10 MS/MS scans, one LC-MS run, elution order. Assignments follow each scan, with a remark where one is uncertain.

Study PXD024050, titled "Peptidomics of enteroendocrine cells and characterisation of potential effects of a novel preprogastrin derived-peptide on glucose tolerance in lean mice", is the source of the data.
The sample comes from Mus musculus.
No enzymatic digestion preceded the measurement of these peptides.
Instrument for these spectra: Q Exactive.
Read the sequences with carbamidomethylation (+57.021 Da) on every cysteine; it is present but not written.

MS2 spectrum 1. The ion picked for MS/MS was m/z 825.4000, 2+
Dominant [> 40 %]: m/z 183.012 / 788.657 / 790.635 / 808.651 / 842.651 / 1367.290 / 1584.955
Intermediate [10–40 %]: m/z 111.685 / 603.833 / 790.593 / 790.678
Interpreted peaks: none made
Likeliest peptide: unidentified

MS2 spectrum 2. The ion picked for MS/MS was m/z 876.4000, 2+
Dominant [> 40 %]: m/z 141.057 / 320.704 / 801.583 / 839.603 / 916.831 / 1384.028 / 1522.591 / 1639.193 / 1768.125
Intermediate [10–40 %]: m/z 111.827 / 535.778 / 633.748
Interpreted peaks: none made
Likeliest peptide: unidentified

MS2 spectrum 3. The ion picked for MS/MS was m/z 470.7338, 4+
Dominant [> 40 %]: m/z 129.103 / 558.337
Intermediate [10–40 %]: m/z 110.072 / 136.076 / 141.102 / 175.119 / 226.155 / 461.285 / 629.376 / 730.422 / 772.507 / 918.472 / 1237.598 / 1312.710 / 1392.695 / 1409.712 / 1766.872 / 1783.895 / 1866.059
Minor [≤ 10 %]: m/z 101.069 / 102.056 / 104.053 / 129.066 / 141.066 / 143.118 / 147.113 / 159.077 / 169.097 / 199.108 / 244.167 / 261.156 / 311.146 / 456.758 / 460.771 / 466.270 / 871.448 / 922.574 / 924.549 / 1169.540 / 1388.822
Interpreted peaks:
ion	m/z
M immonium	104.053
b2-CH4SO	141.066
y1	175.119
y4	461.285
y5	558.337
y6	629.376
y7	730.422
Likeliest peptide: M[+15.9949]GTNKGASQAGMTAPGTKR (60%); or MGTNKGASQAGM[+15.9949]TAPGTKR (30%)
Protein's organism: Mus musculus

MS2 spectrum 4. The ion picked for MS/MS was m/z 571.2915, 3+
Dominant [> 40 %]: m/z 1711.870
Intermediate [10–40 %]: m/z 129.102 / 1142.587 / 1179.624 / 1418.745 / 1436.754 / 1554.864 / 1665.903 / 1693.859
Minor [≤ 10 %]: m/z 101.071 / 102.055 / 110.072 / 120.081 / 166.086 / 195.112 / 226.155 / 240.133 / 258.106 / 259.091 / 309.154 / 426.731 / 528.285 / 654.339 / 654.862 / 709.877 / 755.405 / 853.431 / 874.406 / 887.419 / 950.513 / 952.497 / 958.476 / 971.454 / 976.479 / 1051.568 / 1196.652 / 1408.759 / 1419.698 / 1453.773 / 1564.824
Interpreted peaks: none made
Likeliest peptide: unidentified

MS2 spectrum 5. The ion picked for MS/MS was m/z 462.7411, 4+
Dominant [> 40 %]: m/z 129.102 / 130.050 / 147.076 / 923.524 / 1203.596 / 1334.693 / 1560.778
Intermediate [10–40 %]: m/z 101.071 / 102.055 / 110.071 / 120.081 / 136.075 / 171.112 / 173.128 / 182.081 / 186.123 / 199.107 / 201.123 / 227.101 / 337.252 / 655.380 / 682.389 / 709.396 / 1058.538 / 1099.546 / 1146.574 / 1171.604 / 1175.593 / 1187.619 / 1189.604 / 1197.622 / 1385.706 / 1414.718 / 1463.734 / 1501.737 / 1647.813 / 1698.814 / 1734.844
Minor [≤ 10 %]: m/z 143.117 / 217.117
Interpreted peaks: none made
Likeliest peptide: not identified

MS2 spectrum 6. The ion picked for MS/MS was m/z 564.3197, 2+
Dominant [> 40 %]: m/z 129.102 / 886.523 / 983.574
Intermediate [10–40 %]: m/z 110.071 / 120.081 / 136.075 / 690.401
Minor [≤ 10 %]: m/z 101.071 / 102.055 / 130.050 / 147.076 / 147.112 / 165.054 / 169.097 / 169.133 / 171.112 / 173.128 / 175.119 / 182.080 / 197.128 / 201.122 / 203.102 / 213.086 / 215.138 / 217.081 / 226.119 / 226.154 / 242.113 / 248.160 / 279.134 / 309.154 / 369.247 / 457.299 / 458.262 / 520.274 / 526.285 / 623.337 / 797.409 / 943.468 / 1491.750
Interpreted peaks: none made
Likeliest peptide: no confident match

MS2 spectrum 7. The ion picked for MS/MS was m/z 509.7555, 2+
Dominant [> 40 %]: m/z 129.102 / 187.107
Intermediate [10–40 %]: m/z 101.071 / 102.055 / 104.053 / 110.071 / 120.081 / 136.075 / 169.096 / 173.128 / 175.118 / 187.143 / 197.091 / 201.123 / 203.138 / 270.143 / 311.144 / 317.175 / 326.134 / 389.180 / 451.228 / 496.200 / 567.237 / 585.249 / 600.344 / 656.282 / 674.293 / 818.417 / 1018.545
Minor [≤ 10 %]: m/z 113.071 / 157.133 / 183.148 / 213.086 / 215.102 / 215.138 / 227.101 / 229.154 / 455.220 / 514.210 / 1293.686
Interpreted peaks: none made
Likeliest peptide: unknown

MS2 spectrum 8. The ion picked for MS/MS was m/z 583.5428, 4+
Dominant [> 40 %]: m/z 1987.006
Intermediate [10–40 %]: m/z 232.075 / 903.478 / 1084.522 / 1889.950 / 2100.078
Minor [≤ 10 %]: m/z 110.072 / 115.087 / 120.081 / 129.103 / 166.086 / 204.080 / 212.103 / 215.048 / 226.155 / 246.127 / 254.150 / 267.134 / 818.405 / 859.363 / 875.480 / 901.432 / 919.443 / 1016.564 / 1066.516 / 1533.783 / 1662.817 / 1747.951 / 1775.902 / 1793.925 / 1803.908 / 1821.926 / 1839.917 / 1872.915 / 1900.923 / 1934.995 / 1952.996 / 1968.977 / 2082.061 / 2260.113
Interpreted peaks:
ion	m/z
H immonium	110.072
F immonium	120.081
y1	166.086
a2	204.080
int. PN	212.103
int. PK	226.155
b2	232.075
y2	267.134
y8-H2O	1066.516
y8	1084.522
y12	1533.783
y13	1662.817
y14	1775.902
y15-NH3	1872.915
y15	1889.950
b16-NH3	1900.923
y16-H2O	1968.977
y16	1987.006
y17-H2O	2082.061
y17	2100.078
y18	2260.113
Likeliest peptide: ACLPNLERVGHPKERCFTF (99%)
Elemental formula: C102H159N31O28S2; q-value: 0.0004; Protein's organism: Mus musculus

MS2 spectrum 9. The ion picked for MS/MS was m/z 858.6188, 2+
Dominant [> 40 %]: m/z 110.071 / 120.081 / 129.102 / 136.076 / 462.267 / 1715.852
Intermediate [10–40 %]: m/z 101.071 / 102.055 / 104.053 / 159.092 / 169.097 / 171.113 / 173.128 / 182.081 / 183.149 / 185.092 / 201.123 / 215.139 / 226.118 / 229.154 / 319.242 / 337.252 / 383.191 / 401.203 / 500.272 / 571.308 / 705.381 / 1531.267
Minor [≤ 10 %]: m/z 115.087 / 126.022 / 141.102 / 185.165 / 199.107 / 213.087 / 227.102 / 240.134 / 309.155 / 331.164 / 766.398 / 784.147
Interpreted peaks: none made
Likeliest peptide: unidentified

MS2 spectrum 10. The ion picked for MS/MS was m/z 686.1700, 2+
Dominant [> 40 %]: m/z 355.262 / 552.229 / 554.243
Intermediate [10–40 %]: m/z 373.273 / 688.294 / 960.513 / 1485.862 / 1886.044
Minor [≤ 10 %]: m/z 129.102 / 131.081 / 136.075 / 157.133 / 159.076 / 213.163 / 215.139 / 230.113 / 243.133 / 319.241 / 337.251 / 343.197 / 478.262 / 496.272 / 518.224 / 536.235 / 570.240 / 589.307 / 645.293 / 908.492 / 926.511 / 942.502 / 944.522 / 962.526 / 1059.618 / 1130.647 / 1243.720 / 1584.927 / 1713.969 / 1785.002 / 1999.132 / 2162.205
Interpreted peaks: none made
Likeliest peptide: unidentified